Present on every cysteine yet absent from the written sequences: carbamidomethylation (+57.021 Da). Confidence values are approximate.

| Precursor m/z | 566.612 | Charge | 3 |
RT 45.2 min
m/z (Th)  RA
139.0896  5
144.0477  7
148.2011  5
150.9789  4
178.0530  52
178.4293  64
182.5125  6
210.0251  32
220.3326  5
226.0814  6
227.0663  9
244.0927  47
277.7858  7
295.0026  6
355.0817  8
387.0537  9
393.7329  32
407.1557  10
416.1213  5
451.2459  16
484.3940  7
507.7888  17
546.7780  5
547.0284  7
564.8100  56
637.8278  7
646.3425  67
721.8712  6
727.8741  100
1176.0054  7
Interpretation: DQYYNIDVPSRTAR
Confidence: probable
Alternatives: none
Matched intensity: 60%; Cleavages seen: 6 of 13; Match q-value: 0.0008
Ions assigned: 226.0814 -> b2-H2O, 227.0663 -> b2-NH3, 244.0927 -> b2, 393.7329 -> y7^2, 407.1557 -> b3, 451.2459 -> y8^2, 507.7888 -> y9^2, 564.8100 -> y10^2, 637.8278 -> y11-NH3^2, 646.3425 -> y11^2, 727.8741 -> y12^2

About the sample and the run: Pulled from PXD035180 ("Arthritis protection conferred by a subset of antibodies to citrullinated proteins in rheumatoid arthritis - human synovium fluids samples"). Taxonomy: Homo sapiens. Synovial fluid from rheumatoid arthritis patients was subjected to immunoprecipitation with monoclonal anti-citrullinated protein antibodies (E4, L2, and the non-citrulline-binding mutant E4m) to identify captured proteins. The protease used was trypsin. The spectra come from Orbitrap Fusion Lumos, and fragmentation was by HCD.